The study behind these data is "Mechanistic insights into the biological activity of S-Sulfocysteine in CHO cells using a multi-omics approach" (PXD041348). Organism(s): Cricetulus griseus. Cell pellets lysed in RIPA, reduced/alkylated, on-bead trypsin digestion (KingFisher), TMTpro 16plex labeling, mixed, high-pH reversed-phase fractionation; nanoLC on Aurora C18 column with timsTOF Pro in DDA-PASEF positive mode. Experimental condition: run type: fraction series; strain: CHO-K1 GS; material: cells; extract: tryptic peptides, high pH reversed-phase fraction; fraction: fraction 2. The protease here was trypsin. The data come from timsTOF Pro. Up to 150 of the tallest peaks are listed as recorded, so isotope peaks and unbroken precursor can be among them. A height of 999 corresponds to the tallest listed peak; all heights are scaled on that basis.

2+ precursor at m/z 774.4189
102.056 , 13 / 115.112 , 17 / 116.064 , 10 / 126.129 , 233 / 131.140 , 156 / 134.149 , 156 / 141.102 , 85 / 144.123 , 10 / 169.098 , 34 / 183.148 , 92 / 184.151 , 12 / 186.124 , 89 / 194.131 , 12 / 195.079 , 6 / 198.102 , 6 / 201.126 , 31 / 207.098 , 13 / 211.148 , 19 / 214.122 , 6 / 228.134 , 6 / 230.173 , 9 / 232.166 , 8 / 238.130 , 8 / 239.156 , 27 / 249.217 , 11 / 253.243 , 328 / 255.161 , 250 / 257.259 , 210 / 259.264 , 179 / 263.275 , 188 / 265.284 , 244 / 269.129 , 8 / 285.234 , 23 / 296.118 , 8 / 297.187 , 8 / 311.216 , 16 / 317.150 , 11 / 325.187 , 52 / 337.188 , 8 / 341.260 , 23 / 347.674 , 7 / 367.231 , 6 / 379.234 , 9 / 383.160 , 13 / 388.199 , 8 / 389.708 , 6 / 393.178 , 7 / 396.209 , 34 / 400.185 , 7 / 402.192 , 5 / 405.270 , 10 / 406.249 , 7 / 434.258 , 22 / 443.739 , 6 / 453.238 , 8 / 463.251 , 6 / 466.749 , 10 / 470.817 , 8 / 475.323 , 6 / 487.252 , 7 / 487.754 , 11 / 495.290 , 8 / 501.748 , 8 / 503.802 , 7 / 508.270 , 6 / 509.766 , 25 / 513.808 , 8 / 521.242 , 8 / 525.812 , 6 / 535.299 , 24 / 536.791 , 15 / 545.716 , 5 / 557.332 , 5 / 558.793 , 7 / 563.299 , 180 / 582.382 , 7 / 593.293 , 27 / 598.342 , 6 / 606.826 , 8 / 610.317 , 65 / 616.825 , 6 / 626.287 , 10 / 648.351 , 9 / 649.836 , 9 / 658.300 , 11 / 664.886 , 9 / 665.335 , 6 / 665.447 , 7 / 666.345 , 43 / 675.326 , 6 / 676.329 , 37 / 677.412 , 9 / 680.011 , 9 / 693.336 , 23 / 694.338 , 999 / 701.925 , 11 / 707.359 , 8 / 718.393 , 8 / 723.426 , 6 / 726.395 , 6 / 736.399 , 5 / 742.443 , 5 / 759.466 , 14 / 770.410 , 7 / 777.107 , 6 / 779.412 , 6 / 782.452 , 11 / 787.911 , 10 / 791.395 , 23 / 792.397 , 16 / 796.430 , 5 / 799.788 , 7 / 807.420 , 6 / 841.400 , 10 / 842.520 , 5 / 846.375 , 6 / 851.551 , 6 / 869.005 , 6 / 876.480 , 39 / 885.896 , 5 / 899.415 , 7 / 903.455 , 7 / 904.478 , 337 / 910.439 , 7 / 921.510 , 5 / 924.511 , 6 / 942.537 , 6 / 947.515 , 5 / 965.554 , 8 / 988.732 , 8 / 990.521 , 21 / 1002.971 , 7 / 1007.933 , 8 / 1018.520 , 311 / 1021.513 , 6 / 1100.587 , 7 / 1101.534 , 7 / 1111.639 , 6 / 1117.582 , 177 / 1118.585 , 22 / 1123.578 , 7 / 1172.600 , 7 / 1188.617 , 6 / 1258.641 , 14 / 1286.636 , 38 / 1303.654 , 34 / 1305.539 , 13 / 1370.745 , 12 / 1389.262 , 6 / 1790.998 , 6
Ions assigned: imm(E) = 102.056, reporter = 126.129, reporter = 131.140, reporter = 134.149, int. LN = 228.134, int. PLN = 325.187, int. NVAD = 400.185, b1 = 434.258, int. PLNVA = 495.290, a2 = 535.299, b2 = 563.299, int. PLNVAD = 610.317, a3 = 666.345, b3-H2O = 676.329, b3 = 694.338, b4 = 791.395, b4 iso1 = 792.397, a5 = 876.480, b5 = 904.478, a6 = 990.521, b6 = 1018.520, b7 = 1117.582, b7 iso1 = 1118.585, b8 = 1188.617, b9-NH3 = 1286.636, b9 = 1303.654
Top hit: [TMTpro]-EEMPLNVADLI
Match confidence: 0.99
Formula: C62[13C]7H115N13[15N]2O22S
Monoisotopic mass: 1546.8237 Da
Mass error: -0.3 ppm
Share of listed intensity explained: 52%
Cleavages seen: 9 of 10
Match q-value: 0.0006
Measured neutral mass: 1546.823 Da